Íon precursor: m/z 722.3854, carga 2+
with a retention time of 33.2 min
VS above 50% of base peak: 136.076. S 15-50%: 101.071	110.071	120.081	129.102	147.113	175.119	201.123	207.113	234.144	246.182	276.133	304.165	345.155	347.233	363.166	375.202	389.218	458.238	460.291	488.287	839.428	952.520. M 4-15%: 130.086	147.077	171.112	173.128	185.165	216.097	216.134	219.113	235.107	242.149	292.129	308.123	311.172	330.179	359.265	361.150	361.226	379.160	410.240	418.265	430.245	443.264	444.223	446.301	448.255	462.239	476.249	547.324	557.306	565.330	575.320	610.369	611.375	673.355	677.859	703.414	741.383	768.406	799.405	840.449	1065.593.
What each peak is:
- 136.076: imm(Y)
- 129.102: y1-18
- 101.071: imm(Q)
- 147.113: y1
- 952.520: y8
- 110.071: imm(H)
- 839.428: y7
- 130.086: y1-17
- 1065.593: y9
- 361.150: b3-18
- 768.406: y6
- 379.160: b3
Interpretation: YSQILANQLEHK
Posterior probability: 0.85
Mods: none
Calculated mass: 1442.7518 Da
Matched intensity: 29%
Neutral mass: 1442.756 Da
Order not shown by the fragments: Y1-Q3, N7-H11

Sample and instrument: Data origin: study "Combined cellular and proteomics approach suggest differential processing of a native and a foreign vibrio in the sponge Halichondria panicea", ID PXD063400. The sample: organism: Halichondria panicea; material: dissociated sponge cells. Enzyme: trypsin. Instrument: Q Exactive Plus, HCD.